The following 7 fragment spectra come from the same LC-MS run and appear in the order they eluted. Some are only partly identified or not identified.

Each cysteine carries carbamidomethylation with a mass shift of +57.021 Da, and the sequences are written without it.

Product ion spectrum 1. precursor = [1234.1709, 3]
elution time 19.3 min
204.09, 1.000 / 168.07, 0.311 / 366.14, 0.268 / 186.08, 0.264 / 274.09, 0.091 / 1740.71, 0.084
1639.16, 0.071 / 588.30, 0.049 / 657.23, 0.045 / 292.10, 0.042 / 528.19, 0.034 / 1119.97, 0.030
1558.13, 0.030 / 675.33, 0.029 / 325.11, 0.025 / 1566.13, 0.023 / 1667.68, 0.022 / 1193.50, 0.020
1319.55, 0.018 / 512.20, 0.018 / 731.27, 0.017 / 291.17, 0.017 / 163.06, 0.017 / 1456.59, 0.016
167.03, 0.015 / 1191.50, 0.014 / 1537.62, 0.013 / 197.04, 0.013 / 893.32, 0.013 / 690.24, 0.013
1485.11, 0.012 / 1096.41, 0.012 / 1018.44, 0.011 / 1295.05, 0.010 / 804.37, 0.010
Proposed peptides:
  ENGTDTVQEEEESPAEGSK with an N-glycan of about 1664 Da, composition not settled, taking the precursor as the M+1 isotope peak, 90%
Peak annotations: 204.09: HexNAc oxonium | 168.07: HexNAc-2H2O oxonium | 366.14: HexHexNAc oxonium | 186.08: HexNAc-H2O oxonium | 588.30: y6 | 528.19: Hex2HexNAc oxonium | 1119.97: Y1²⁺ | 675.33: y7 | 1319.55: y12 | 291.17: y3 | 1191.50: y11 | 1018.44: Y0²⁺ | 804.37: y8

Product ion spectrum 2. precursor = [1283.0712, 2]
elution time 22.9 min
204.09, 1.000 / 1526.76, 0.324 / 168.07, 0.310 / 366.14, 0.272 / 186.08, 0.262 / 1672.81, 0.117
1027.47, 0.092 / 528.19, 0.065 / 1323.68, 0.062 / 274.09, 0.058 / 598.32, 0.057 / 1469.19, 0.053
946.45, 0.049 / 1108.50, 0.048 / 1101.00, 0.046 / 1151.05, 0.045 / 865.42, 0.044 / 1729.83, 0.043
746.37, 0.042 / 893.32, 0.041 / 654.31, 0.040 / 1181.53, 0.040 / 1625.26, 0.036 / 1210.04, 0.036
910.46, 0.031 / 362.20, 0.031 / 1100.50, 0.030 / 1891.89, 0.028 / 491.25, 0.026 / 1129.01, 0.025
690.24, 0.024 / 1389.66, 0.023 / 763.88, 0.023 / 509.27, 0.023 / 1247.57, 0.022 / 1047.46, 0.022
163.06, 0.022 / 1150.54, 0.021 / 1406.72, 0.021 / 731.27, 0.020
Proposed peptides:
  IVNETLYENTK, glycosylated (about 1241 Da of glycan, composition uncertain), 90%
Peak annotations: 204.09: HexNAc oxonium | 1526.76: Y1 | 168.07: HexNAc-2H2O oxonium | 366.14: HexHexNAc oxonium | 186.08: HexNAc-H2O oxonium | 1672.81: Y1+Fuc | 1027.47: Y4²⁺ | 528.19: Hex2HexNAc oxonium | 1323.68: Y0 | 946.45: Y3²⁺ | 1108.50: Y5²⁺ | 865.42: Y2²⁺ | 1729.83: Y2 | 654.31: y5 | 362.20: y3 | 1891.89: Y3 | 491.25: y4 | 763.88: Y1²⁺

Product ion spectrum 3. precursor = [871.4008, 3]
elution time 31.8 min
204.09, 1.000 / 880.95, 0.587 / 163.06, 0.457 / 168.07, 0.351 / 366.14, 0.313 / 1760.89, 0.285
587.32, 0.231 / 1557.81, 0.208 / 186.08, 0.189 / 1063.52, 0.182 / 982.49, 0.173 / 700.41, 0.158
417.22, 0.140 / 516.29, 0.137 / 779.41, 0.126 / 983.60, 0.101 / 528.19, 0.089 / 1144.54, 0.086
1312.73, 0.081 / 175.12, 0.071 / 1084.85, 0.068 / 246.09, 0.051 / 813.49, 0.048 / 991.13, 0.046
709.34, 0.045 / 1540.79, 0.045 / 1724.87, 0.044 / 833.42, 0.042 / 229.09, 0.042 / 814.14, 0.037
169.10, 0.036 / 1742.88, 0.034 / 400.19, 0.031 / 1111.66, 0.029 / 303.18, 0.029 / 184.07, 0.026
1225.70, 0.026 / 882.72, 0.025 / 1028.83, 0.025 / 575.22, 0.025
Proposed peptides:
  N[+1054.3700]MSNQLGLLAVNQR, 90%
Peak annotations: 204.09: HexNAc oxonium | 880.95: Y1²⁺ | 168.07: HexNAc-2H2O oxonium | 366.14: HexHexNAc oxonium | 1760.89: Y1 | 587.32: y5 | 1557.81: Y0 | 186.08: HexNAc-H2O oxonium | 1063.52: Y3²⁺ | 982.49: Y2²⁺ | 700.41: y6 | 417.22: y3 | 516.29: y4 | 779.41: Y0²⁺ | 983.60: y9 | 528.19: Hex2HexNAc oxonium | 1144.54: Y4²⁺ | 1312.73: y12 | 175.12: y1 | 246.09: b2 | 813.49: y7 | 709.34: Y3³⁺ | 400.19: y3-NH3 | 1111.66: y10 | 303.18: y2 | 1225.70: y11 | 575.22: b5

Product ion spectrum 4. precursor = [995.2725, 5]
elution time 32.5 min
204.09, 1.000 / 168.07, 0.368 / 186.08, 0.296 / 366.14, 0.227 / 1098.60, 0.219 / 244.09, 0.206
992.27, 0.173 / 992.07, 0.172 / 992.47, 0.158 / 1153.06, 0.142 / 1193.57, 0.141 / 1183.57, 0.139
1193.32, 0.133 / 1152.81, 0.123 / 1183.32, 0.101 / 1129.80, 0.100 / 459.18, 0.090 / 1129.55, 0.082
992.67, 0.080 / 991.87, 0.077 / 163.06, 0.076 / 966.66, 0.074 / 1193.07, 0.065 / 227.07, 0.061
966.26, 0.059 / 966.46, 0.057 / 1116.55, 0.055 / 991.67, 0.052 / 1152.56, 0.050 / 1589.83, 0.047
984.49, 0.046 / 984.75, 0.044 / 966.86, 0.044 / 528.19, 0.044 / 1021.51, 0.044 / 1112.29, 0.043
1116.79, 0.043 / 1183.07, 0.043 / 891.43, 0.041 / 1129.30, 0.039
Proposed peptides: no reliable match

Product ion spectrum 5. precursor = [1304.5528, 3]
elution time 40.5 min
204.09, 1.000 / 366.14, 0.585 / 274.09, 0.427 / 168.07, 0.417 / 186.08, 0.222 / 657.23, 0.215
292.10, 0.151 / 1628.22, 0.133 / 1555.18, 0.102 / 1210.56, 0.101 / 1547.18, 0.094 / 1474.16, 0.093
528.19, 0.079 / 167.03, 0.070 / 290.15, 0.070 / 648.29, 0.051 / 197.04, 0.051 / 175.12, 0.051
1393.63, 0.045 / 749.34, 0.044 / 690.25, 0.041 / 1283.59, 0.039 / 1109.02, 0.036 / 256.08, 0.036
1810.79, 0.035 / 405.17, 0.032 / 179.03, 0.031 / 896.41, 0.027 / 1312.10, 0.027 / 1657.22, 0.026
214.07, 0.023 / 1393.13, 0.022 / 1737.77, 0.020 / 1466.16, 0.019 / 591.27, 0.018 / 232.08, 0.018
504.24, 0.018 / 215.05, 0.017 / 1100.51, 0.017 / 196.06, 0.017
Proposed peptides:
  SLGSGGSVSQLFSN[+1694.6027]FTGSVDDR, 90%
Peak annotations: 204.09: HexNAc oxonium | 366.14: HexHexNAc oxonium | 274.09: NeuAc-H2O oxonium | 168.07: HexNAc-2H2O oxonium | 186.08: HexNAc-H2O oxonium | 657.23: HexHexNAcNeuAc oxonium | 292.10: NeuAc oxonium | 1555.18: Y5²⁺ | 1210.56: Y1²⁺ | 1474.16: Y4²⁺ | 528.19: Hex2HexNAc oxonium | 290.15: y2 | 648.29: y6 | 175.12: y1 | 1393.63: Y3²⁺ M+1 | 749.34: y7 | 1283.59: Y1+Fuc²⁺ | 1109.02: Y0²⁺ | 405.17: y3 | 896.41: y8 | 1312.10: Y2²⁺ | 1393.13: Y3²⁺ | 591.27: y5 | 504.24: y4

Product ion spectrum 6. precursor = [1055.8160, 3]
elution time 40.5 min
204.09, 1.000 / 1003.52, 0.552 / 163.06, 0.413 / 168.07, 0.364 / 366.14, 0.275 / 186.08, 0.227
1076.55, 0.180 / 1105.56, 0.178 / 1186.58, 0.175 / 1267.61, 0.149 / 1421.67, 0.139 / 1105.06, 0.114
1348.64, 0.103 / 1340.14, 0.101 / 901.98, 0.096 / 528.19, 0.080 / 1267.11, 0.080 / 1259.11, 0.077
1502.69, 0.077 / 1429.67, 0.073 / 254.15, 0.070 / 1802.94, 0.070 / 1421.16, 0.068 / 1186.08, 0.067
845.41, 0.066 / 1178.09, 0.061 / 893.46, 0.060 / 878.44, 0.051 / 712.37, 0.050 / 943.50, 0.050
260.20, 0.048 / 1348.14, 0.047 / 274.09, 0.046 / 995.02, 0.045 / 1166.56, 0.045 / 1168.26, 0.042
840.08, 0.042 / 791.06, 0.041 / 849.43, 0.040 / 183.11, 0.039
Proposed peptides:
  LSALDNLLNHSSMFLK carrying about 1362 Da of N-glycan of unsettled composition, 90%
Peak annotations: 204.09: HexNAc oxonium | 1003.52: Y1²⁺ | 168.07: HexNAc-2H2O oxonium | 366.14: HexHexNAc oxonium | 186.08: HexNAc-H2O oxonium | 1076.55: y9 | 1105.56: Y2²⁺ M+1 | 1186.58: Y3²⁺ M+1 | 1267.61: Y4²⁺ M+1 | 1105.06: Y2²⁺ | 1348.64: Y5²⁺ M+1 | 901.98: Y0²⁺ | 528.19: Hex2HexNAc oxonium | 1267.11: Y4²⁺ | 254.15: b3-H2O | 1802.94: Y0 | 1186.08: Y3²⁺ | 1178.09: Y2+Fuc²⁺ | 712.37: y6 | 260.20: y2 | 1348.14: Y5²⁺ | 791.06: Y3³⁺ | 849.43: y7 | 183.11: b2-H2O

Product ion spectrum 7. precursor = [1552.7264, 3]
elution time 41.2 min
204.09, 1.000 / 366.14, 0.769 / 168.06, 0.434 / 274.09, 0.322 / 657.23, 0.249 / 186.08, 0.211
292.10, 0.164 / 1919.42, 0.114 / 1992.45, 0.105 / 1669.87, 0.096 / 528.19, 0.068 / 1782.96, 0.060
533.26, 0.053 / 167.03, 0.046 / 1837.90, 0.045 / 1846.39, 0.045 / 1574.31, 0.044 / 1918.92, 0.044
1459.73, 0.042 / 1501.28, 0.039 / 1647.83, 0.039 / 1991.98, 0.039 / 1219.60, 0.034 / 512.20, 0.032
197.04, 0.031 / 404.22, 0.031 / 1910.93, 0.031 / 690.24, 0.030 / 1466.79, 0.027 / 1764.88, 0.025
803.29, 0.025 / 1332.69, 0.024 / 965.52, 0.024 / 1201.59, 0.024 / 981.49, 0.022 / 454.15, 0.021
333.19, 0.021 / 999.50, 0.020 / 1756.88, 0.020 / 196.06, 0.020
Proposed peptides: not identified

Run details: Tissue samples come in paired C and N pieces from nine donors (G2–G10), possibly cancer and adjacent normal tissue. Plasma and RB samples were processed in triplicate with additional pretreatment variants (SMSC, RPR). Protein digestion was performed with trypsin. The technique used to fragment the peptides was HCD.